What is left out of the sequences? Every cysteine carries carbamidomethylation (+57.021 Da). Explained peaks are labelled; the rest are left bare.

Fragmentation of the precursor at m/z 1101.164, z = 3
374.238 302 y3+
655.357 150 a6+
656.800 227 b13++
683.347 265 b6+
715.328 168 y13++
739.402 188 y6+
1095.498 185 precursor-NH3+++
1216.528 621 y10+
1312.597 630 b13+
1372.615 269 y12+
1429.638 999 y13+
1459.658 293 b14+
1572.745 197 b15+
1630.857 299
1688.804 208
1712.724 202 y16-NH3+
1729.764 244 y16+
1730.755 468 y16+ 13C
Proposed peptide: VEFGLHGGANNTDFIDNAGGVDCSDHEVNIK [90%]
PTMs: only the fixed ones
Matched intensity: 91%
Cleavages seen: 9 of 30
From protein: NAD-specific glutamate dehydrogenase (gdhB, Q9HZE0)
Protein positions: 1150-1180
Residues whose order the peaks leave open: V1-H6, G7-D13, D16-A18, G20-V21, D22-D25, H26-V28, N29-K31

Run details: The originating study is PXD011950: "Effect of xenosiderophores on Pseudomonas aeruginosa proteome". The analysed material came from Pseudomonas aeruginosa PAO1. Experimental condition: strain: PAO1; material: cell lysate; medium: iron-starvation medium. The digest was prepared with trypsin. The experiment used Q Exactive as its mass spectrometer.